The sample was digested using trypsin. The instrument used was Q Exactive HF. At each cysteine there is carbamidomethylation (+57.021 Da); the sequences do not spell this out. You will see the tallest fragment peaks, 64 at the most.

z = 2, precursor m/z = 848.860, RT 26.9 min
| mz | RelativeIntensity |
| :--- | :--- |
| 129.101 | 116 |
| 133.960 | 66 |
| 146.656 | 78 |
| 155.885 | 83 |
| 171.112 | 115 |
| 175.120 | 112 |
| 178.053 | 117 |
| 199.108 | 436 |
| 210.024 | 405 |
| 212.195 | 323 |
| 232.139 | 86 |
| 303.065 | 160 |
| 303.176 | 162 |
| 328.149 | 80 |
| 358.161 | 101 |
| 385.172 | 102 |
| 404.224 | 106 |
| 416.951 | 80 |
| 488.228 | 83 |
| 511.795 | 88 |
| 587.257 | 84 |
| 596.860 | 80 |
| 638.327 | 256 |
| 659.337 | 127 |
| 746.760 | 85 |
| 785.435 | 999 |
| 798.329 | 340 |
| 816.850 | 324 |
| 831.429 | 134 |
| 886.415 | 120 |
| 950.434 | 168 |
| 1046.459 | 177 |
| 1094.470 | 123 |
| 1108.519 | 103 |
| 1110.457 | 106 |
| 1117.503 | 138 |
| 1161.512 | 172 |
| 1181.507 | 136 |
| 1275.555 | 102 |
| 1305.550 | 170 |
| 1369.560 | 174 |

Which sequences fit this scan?
TPEGMACGSM[Oxidation]GPTTAGR [secure, 99%]

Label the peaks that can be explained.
{"a2": 171.112, "y1": 175.120, "b2": 199.108, "y2": 232.139, "y3": 303.176, "b3": 328.149, "b4": 385.172, "y4": 404.224, "b6": 587.257, "y7": 659.337, "y16^2": 798.329, "parent-64^2": 816.850, "y10": 950.434, "y11-64": 1046.459, "y11": 1110.457, "y12-64": 1117.503, "y12": 1181.507, "y14": 1369.560}

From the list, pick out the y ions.
y1, y2, y3, y4, y7, y10, y11, y12, y14 and y16.